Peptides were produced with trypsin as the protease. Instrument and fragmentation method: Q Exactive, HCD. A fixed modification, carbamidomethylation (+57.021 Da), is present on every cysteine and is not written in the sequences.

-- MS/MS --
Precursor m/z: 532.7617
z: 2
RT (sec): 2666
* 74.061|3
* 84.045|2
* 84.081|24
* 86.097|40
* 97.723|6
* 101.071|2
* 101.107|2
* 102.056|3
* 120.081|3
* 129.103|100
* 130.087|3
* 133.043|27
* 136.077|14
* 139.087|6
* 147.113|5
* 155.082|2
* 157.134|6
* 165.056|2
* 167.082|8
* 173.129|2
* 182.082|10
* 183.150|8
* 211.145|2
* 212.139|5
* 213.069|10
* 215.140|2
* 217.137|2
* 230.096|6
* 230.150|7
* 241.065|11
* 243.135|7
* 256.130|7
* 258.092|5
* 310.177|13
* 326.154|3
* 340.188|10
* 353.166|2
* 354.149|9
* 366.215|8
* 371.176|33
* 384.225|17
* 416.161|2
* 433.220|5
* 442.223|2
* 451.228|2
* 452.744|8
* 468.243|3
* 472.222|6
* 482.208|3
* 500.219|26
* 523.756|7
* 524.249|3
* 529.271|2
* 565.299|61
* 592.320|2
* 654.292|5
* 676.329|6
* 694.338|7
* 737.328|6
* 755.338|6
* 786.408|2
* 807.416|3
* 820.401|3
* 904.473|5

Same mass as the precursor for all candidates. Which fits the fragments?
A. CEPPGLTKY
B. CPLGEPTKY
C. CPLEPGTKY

Candidate C.

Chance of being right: 99%
Explained peaks: 565.299 (y5), 86.097 (immonium L/I), 371.176 (b3), 133.043 (a1), 500.219 (b4), 84.081 (immonium K-NH3), 384.225 (internal-PGTK), 136.077 (immonium Y), 310.177 (y2), 182.082 (y1), 340.188 (internal-PLE), 452.744 (y8²⁺), 183.150 (internal-PL-CO), 256.130 (internal-PGT), 523.756 (prec-H2O²⁺), 230.150 (internal-TK), 243.135 (internal-LE), 694.338 (y6), 676.329 (y6-H2O), 755.338 (b7), 472.222 (a4), 230.096 (a2), 737.328 (b7-H2O), 654.292 (b6), 904.473 (y8), 212.139 (internal-TK-H2O), 258.092 (b2), 433.220 (b8-H2O²⁺), 482.208 (b4-H2O), 524.249 (prec-NH3²⁺), 807.416 (y7), 468.243 (y4), 74.061 (immonium T), 102.056 (immonium E), 451.228 (y4-NH3), 211.145 (internal-PL), 215.140 (internal-LE-CO), 442.223 (b8²⁺), 84.045 (immonium E-H2O), 353.166 (b3-H2O), 155.082 (internal-PG), 101.107 (immonium K)